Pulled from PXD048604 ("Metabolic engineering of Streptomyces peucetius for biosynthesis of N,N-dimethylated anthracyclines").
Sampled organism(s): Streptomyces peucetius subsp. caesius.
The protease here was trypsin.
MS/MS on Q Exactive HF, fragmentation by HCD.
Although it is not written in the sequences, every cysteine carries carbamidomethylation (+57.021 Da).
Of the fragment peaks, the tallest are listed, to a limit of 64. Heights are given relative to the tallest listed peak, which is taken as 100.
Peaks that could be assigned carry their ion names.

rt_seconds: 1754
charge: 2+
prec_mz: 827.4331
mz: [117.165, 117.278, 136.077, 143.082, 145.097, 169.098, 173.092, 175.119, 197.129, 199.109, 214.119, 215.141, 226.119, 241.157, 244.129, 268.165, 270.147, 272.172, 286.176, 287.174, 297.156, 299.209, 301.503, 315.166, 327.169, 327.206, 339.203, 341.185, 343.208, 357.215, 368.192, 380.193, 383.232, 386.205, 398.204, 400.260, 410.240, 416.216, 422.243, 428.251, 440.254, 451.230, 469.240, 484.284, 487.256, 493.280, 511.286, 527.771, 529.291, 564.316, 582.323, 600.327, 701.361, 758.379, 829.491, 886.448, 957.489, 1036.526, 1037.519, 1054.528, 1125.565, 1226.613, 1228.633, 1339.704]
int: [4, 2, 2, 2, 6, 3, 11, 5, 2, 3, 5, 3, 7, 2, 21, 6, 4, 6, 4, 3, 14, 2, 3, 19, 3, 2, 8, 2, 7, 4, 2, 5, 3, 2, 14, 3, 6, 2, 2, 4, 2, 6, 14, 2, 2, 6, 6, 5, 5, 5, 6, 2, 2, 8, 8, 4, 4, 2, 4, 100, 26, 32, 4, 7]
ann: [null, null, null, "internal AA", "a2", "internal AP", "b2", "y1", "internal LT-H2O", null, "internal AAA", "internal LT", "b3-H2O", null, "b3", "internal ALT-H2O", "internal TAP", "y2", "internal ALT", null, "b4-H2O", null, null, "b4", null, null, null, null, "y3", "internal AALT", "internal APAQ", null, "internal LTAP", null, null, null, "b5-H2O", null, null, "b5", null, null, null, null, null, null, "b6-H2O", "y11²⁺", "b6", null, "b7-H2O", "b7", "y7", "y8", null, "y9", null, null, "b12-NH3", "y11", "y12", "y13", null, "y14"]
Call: TAAALTAPAQGTAGEAPR (prob. 99%)
Modified residues: none | Molecular formula: C69H116N22O25 | Calculated monoisotopic mass: 1652.8482 Da | Precursor mass error: +2.1 ppm | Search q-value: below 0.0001